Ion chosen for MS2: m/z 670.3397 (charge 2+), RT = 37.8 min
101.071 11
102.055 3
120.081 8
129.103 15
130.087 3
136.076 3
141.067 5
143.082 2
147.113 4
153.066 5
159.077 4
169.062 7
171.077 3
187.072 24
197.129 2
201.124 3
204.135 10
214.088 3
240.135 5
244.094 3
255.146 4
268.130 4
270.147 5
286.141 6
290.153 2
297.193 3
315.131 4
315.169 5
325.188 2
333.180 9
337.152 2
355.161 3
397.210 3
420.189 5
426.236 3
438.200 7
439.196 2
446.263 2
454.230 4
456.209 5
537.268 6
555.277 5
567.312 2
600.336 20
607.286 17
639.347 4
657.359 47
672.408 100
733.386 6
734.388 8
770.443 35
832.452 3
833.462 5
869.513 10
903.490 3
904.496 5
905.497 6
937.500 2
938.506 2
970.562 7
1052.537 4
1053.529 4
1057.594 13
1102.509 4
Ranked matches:
1) AAFM(+15.99)AVGETALSR	0.90
Mods: oxidation on M4; Elemental formula: C57H94N16O19S; Monoisotopic mass: 1338.6602 Da; Mass error: +3.5 ppm; Matched intensity: 9%; Bonds covered: 6 of 12; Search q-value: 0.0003; Source protein: Sideroflexin FSF1 (FSF1, Q12029); Order taken from the database: G7-T9, A10-R13
Fragment ions: y4 at 446.263, y7 at 733.386, y8 at 832.452, y9 at 903.490, b2 at 143.082, b3 at 290.153, b6 at 607.286, Imm-E at 102.055, Imm-F at 120.081

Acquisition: Organism: Saccharomyces cerevisiae. The sample: material: mitochondria; genotype: wild type; method: Orbitrap Exploris 480, DDA positive mode. Digestion: trypsin. Frag. method: HCD.